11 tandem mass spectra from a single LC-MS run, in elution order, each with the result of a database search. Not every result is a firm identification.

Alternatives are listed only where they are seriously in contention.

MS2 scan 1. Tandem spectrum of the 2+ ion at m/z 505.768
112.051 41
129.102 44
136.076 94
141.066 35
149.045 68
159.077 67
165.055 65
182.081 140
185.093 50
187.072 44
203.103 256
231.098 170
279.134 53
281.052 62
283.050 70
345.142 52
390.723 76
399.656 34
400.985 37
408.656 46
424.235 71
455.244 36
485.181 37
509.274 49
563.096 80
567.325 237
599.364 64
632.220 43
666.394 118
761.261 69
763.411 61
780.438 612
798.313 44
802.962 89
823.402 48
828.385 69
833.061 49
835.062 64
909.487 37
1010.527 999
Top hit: TENVTRKY (prob. 99%)
Matched peaks: 136.076 -> imm. Y; 182.081 -> y1; 203.103 -> a2; 231.098 -> b2; 345.142 -> b3; 390.723 -> y6 2+; 455.244 -> y7 2+; 567.325 -> y4; 666.394 -> y5; 763.411 -> y6-NH3; 780.438 -> y6; 909.487 -> y7; 1010.527 -> parent

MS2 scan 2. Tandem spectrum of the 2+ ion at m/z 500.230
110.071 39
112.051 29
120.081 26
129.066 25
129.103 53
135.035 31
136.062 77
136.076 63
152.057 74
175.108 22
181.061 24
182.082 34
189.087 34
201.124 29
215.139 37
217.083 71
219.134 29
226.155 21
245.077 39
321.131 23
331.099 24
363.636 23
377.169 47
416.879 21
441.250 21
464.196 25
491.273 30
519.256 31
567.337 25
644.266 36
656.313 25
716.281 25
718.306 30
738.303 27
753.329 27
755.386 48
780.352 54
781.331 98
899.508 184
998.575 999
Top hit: DEVHYHVT (prob. 99%)
Matched peaks: 110.071 -> imm. H; 136.076 -> imm. Y; 201.124 -> y2-H2O; 217.083 -> a2; 219.134 -> y2; 245.077 -> b2; 519.256 -> y4; 644.266 -> b5; 656.313 -> y5; 753.329 -> a6; 755.386 -> y6; 781.331 -> b6

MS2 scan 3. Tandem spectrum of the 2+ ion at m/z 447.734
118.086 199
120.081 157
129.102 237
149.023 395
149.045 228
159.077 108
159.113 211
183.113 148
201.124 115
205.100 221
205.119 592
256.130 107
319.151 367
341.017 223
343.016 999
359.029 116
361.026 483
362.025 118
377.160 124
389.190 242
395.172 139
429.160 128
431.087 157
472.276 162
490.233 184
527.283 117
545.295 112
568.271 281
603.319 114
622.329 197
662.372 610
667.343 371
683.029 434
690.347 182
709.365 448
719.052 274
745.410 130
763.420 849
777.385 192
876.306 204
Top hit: MTKEISSV (prob. 99%)
Matched peaks: 118.086 -> y1; 205.100 -> a2; 205.119 -> y2; 389.190 -> b7 2+; 472.276 -> internal TKEI; 490.233 -> b4; 603.319 -> b5; 662.372 -> y6; 690.347 -> b6; 745.410 -> y7-H2O; 763.420 -> y7; 777.385 -> b7

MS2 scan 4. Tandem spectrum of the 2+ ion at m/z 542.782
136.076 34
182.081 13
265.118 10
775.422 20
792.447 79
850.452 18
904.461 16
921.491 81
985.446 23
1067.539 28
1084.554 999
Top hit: YENRIRAY (prob. 90%)
Matched peaks: 136.076 -> imm. Y; 182.081 -> y1; 265.118 -> a2; 775.422 -> y6-NH3; 792.447 -> y6; 904.461 -> y7-NH3; 921.491 -> y7; 1084.554 -> parent

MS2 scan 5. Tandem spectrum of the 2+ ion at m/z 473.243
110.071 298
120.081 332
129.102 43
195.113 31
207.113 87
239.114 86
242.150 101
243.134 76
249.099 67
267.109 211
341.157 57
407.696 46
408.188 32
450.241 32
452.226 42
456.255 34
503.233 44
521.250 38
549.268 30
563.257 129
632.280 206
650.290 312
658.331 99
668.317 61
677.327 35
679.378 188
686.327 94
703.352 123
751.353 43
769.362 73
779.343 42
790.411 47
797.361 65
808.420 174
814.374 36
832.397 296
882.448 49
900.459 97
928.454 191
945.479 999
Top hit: HEGKSFQL (prob. 99%)
Matched peaks: 110.071 -> imm. H; 120.081 -> imm. F; 239.114 -> a2; 242.150 -> y2-H2O; 243.134 -> y2-NH3; 249.099 -> b2-H2O; 267.109 -> b2; 407.696 -> b7 2+; 452.226 -> b4; 521.250 -> b5-H2O; 658.331 -> a6; 668.317 -> b6-H2O; 679.378 -> y6; 686.327 -> b6; 790.411 -> y7-H2O; 797.361 -> b7-NH3; 808.420 -> y7; 945.479 -> parent

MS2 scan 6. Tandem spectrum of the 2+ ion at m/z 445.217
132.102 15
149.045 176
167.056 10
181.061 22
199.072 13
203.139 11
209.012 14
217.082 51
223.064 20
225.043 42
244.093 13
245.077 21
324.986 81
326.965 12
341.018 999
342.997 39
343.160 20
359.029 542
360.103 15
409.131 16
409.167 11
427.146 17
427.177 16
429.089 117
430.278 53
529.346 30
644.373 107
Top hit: NEVETNAL (prob. 70%) or QDVQSEAL (prob. 20%)
Another sequence also explains some of the peaks.
Matched peaks (first sequence): 132.102 -> y1; 203.139 -> y2; 244.093 -> b2; 343.160 -> b3
Another precursor seems to contribute: DEDVARAI (2+), giving 245.077 -> b2; 360.103 -> b3; 430.278 -> y4; 529.346 -> y5; 644.373 -> y6

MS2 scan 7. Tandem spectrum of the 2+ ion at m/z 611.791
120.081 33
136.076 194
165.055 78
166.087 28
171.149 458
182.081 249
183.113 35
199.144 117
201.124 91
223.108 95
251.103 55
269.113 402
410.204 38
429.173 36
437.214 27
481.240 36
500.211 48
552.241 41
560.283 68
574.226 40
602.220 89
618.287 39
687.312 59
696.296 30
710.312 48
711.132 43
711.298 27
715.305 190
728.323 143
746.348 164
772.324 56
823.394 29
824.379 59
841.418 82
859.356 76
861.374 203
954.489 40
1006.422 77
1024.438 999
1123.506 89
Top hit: VVYDGEHLGSF (prob. 99%)
Matched peaks: 120.081 -> imm. F; 136.076 -> imm. Y; 166.087 -> y1; 171.149 -> a2; 199.144 -> b2; 437.214 -> internal GEHL; 560.283 -> y5; 746.348 -> y7; 861.374 -> y8; 1006.422 -> y9-H2O; 1024.438 -> y9; 1123.506 -> y10

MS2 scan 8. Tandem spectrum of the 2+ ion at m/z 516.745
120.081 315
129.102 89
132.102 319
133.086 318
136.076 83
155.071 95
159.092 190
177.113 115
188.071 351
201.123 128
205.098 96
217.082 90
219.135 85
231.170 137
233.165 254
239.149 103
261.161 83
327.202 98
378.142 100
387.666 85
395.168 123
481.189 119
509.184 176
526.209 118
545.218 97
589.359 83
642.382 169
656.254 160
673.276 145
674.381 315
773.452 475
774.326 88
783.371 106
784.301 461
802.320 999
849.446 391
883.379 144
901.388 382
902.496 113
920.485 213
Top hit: QEHMFEVL (prob. 99%)
Matched peaks: 120.081 -> imm. F; 132.102 -> y1; 231.170 -> y2; 378.142 -> b3-NH3; 395.168 -> b3; 509.184 -> b4-NH3; 526.209 -> b4; 545.218 -> internal EHMF; 656.254 -> b5-NH3; 673.276 -> b5; 774.326 -> a6; 802.320 -> b6; 883.379 -> b7-H2O; 901.388 -> b7

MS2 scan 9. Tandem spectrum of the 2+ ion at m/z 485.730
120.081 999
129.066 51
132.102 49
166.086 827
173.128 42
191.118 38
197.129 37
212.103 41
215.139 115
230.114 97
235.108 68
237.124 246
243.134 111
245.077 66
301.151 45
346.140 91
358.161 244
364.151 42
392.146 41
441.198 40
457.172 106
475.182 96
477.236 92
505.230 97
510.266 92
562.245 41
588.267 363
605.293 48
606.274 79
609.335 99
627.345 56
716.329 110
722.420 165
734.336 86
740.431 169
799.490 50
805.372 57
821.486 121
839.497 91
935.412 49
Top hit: IEDFTQAF (prob. 98%)
Matched peaks: 120.081 -> imm. F; 166.086 -> y1; 212.103 -> internal TQ-H2O; 215.139 -> a2; 230.114 -> internal TQ; 237.124 -> y2; 243.134 -> b2; 245.077 -> internal ED; 301.151 -> internal TQA; 346.140 -> internal DFT-H2O; 358.161 -> b3; 364.151 -> internal DFT; 392.146 -> internal EDF; 477.236 -> a4; 505.230 -> b4; 588.267 -> b5-H2O; 606.274 -> b5; 716.329 -> b6-H2O; 734.336 -> b6; 805.372 -> b7

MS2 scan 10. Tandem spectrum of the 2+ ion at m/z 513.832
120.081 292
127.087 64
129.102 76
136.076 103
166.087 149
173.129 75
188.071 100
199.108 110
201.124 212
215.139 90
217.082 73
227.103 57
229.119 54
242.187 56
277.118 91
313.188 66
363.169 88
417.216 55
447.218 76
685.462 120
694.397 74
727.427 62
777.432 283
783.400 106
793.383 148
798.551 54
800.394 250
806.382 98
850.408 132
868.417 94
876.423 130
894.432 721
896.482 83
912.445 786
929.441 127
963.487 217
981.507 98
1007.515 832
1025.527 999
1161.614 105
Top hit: EVIAQIKLL (prob. 75%) or IDLKQALLI (prob. 15%)
Another sequence also explains some of the peaks.
Matched peaks (first sequence): 201.124 -> a2; 229.119 -> b2; 685.462 -> y6; 798.551 -> y7

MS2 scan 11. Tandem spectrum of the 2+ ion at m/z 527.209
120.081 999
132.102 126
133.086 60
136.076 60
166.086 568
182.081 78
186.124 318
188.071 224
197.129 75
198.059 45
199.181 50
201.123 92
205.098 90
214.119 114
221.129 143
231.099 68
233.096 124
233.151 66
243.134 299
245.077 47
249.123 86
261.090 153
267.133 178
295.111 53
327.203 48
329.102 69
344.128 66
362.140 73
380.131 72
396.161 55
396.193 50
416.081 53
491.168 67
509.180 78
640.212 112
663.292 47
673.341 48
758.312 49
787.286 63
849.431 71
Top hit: METM[+15.9949]MFTF (prob. 80%) or METMM[+15.9949]FTF (prob. 15%)
Positional isomers that this scan does not fully resolve.
Matched peaks (first sequence): 120.081 -> imm. F; 166.086 -> y1; 231.099 -> internal ET; 233.096 -> a2; 249.123 -> y2-H2O; 261.090 -> b2; 267.133 -> y2; 344.128 -> b3-H2O; 362.140 -> b3; 380.131 -> internal TM[+15.9949]M; 396.193 -> y3-H2O; 491.168 -> b4-H2O; 509.180 -> b4; 640.212 -> b5; 787.286 -> b6

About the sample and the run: The sample was taken from Homo sapiens. Experimental condition: material: primary tumor tissue (large intestine); clinical group: colorectal adenocarcinoma; extract: HLA class I peptides (W6/32 immunoprecipitation). No protease step here; the peptides were measured undigested. Data acquired on Orbitrap Ascend.